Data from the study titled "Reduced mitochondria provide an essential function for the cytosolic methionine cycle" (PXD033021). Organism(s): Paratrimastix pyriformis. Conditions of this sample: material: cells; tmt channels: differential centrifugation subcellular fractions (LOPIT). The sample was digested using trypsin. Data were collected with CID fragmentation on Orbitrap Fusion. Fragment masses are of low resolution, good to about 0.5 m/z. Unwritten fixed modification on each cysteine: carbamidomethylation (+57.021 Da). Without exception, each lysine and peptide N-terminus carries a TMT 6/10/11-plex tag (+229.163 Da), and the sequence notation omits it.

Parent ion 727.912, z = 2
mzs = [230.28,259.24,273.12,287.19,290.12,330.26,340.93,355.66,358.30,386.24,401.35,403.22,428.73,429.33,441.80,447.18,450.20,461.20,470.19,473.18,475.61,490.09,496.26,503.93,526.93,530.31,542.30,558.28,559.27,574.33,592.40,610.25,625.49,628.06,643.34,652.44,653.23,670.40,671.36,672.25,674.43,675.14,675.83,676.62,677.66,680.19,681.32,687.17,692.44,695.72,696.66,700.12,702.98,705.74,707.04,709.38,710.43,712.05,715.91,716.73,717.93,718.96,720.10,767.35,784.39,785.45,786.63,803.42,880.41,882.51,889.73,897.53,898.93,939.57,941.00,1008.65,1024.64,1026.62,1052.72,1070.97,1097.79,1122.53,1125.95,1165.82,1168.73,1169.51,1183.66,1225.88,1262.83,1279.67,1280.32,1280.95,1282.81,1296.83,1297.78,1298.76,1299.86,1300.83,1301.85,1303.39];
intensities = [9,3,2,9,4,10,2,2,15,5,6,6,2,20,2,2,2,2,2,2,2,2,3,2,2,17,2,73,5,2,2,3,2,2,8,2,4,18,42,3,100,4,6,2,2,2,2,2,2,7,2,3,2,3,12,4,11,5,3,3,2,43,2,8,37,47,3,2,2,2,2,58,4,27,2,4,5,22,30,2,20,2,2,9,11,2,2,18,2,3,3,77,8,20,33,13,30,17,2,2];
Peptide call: GAAELGGPGILDR
Confidence in the match: 99%
Modifications: only the fixed ones; Chemical formula: C60[13C]4H108N17[15N]O20; Matched intensity: 62%; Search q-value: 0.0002
Peaks accounted for:
  290.12 y2 +DR
  403.22 y3 +L
  670.40 y6 +PGI
  784.39 y8 +GG
  897.53 y9 +L
  1026.62 y10 +E
  1097.79 y11 +A
  1168.73 y12 +A
  287.19 b1 +G
  358.30 b2 +A
  429.33 b3 +A
  558.28 b4 +E
  671.36 b5 +L
  785.45 b7 +GG
  882.51 b8 +P
  939.57 b9 +G
  1052.72 b10 +I
  1165.82 b11 +L
  1280.95 b12 +D
  273.12 y2-NH3
  386.24 y3-NH3
  652.44 y6-H2O
  709.38 y7-H2O
  1008.65 y10-H2O
  259.24 a1
  330.26 a2
  401.35 a3
  530.31 a4
  1024.64 a10
  710.43 b6-H2O or y7-NH3
  718.96 p-H2O^2
  559.27 b4 isotope
  672.25 b5 isotope
  786.63 b7 isotope